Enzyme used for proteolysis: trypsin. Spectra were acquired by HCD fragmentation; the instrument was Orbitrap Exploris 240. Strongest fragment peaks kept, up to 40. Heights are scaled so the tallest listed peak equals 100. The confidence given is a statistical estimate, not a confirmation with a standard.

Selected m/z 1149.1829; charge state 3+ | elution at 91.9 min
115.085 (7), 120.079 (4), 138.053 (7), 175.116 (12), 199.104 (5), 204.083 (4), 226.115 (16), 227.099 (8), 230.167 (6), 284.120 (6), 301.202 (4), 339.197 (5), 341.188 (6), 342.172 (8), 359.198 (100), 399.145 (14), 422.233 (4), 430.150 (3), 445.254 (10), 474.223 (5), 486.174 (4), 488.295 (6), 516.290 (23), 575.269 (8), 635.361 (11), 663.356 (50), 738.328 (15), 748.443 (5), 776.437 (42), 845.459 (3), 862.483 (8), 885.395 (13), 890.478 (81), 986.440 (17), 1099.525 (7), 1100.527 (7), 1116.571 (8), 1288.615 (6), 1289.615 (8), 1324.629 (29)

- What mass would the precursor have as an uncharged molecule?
  Subtract 1.00728 from the m/z and multiply the result by 3: 3444.527 Da.

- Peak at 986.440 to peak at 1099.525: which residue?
  The distance between the peaks is 113.085, which fits the residue mass of leucine or isoleucine (L/I), 113.084.

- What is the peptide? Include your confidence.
  #1 (+229.16)-AGSAFLNPEGDSSTEAENDPQLTFYTDPSR 99%

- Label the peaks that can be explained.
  [(175.116, "y1"), (359.198, "y3"), (474.223, "y4"), (575.269, "y5"), (738.328, "y6"), (885.395, "y7"), (986.440, "y8"), (1099.525, "y9"), (1324.629, "y11"), (301.202, "b1"), (445.254, "b3"), (516.290, "b4"), (663.356, "b5"), (776.437, "b6"), (890.478, "b7"), (1116.571, "b9"), (1288.615, "b11"), (341.188, "y3-18"), (342.172, "y3-17"), (488.295, "a4"), (635.361, "a5"), (748.443, "a6"), (862.483, "a7"), (199.104, "internal PE-28"), (226.115, "internal PQ"), (227.099, "internal PE"), (284.120, "internal PEG"), (339.197, "internal PQL"), (399.145, "internal PEGD"), (430.150, "internal AEND"), (486.174, "internal PEGDS"), (120.079, "immonium F"), (230.167, "intact tag"), (1100.527, "y9 M+1"), (1289.615, "b11 M+1")]

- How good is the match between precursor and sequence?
  The calculated m/z comes out at 1149.2005, for an error of -15.3 ppm.

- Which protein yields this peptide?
  Astrotactin-1 (Astn1, Q61137), residues 338 to 367.

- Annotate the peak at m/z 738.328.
  m/z 738.328 is y6: the last 6 residues (YTDPSR), charge 1+.